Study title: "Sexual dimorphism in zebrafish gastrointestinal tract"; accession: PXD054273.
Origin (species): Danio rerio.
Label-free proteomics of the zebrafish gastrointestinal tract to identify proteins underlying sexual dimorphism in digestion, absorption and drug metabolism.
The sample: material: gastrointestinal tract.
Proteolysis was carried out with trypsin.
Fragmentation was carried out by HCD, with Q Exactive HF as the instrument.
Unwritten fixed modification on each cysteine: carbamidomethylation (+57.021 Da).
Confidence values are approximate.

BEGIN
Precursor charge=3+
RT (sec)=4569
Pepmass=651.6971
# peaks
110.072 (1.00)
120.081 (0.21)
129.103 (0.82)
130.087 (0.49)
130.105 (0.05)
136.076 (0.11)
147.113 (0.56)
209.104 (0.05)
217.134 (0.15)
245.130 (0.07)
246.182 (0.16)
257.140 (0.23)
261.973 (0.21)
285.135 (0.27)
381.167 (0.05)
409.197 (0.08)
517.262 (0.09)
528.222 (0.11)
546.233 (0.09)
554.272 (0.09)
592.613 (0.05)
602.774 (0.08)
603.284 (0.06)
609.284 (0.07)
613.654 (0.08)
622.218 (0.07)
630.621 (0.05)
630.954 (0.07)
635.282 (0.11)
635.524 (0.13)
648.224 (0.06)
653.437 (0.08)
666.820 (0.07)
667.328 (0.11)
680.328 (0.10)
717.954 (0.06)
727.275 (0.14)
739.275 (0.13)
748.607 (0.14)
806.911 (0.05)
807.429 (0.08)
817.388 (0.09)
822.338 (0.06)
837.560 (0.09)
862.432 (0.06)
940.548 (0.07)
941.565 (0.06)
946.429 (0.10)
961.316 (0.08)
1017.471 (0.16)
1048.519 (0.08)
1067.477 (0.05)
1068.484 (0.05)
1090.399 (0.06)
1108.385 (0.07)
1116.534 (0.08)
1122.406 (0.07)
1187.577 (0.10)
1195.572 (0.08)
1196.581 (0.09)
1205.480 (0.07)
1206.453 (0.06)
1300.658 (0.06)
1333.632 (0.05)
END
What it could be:
- KAGLVALLAVAEHAGEFEK, 0.99
Modifications: none; Elemental formula: C89H145N23O26; Calculated monoisotopic mass: 1952.0731 Da; Precursor error: -1.9 ppm; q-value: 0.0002; Observed mass: 1952.069 Da; Residues the ladder does not order: K1-L7, G15-E18
Explained peaks:
110.07,imm H
129.10,y1-H2O
147.11,y1
130.09,y1-NH3
120.08,imm F
1017.47,y9
680.33,y6
1187.58,y11
946.43,y8
837.56,b9
817.39,y7
653.44,b7
1116.53,y10
409.20,y7 2+
609.28,y5
1300.66,y12
130.11,y1-H2O 13C